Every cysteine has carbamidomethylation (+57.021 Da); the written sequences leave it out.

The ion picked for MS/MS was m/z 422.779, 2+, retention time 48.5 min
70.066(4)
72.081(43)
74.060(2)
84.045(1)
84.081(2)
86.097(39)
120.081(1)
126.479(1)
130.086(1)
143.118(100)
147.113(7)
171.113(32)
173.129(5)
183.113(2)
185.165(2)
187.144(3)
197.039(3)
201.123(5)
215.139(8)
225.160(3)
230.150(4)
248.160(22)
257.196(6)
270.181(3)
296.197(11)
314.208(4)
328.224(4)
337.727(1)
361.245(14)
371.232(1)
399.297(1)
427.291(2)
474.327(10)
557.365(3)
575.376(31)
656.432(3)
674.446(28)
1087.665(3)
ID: GLVTLLTK
ID confidence: secure
PTMs: none | Monoisotopic mass: 843.5430 Da | Matched intensity: 94% | Backbone bonds with an ion: 6 of 7 | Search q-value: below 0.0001 | From protein: Uncharacterized protein (SMACR_04066, A0A8S8ZYB1)
Peak labels: 147.113 is y1 | 248.160 is y2 | 361.245 is y3 | 474.327 is y4 | 575.376 is y5 | 674.446 is y6 | 337.727 is y6++ | 171.113 is b2 | 270.181 is b3 | 371.232 is b4 | 130.086 is y1-NH3 | 230.150 is y2-H2O | 557.365 is y5-H2O | 656.432 is y6-H2O | 143.118 is a2 | 173.129 is int(VT-CO) | 183.113 is int(VT-H2O) | 187.144 is int(TL-CO) | 201.123 is int(VT) | 215.139 is int(TL) | 296.197 is int(LVT-H2O) | 314.208 is int(LVT) | 328.224 is int(TLL) | 427.291 is int(LVTL) | 72.081 is imm(V) | 74.060 is imm(T) | 84.081 is imm(K-NH3) | 86.097 is imm(L/I)

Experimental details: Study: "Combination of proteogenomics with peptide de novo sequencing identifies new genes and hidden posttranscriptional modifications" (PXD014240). The biological material was derived from Sordaria macrospora. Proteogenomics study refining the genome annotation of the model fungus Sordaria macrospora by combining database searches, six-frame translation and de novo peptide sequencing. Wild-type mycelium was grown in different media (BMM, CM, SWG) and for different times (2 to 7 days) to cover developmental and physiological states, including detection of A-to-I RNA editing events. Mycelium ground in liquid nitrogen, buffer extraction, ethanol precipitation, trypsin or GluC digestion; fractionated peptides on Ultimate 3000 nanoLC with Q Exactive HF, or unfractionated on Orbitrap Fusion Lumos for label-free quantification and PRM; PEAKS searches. Conditions of this sample: strain: R19027 (wild type); genotype: wild type; genome: PRJNA391581; material: mycelium; time: 7 days; medium: BMM liquid medium; method: trypsin digestion, pH 8. Proteolysis was carried out with trypsin.